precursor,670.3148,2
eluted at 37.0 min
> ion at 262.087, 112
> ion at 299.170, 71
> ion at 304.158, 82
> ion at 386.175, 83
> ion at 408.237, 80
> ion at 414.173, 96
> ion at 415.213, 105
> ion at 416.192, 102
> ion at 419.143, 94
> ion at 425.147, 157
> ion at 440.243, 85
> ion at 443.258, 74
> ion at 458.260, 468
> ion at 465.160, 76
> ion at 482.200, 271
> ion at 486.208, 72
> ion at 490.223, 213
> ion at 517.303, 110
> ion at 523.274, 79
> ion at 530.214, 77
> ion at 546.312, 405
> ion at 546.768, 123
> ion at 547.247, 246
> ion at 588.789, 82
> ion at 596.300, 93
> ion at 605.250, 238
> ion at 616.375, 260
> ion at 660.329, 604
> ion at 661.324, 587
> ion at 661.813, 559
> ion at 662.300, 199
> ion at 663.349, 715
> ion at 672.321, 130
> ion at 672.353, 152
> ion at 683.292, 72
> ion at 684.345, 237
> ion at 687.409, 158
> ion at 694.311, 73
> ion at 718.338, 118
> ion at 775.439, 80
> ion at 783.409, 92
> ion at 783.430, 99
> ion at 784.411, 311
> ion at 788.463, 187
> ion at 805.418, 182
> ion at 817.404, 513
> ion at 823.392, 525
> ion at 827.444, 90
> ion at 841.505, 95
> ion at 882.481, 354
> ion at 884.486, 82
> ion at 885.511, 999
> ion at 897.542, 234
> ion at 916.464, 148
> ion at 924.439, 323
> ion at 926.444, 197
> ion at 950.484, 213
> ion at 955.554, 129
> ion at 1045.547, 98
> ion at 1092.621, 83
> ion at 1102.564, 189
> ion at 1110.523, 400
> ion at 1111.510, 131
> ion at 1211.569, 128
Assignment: QTWTYLQDER
Probability correct: 0.99
Competing matches: -
Modifications: none | Chemical formula: C59H86N16O20 | Monoisotopic mass: 1338.6204 Da | Cleavages seen: 7 of 9 | Species: Homo sapiens | Neutral mass: 1338.615 Da | Order not shown by the fragments: Q7-D8, E9-R10
Peak identities:
y2	304.158
b3	416.192
y4-NH3	530.214
y4	547.247
y5	660.329
y6	823.392
y7	924.439
y8	1110.523
y9	1211.569
Further peaks fit a co-eluting peptide: C[+57.0215]TYVVLDEADR/2 at m/z 670.81, with b2 262.087, b3 425.147, y4 490.223, y5 605.250, y6 718.338, y7 817.404

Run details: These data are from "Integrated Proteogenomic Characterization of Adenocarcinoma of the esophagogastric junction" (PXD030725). The sample was taken from Homo sapiens. Sample conditions: material: esophagogastric junction tissue. Proteins were subjected to digestion with trypsin. Acquisition instrument: autoflex.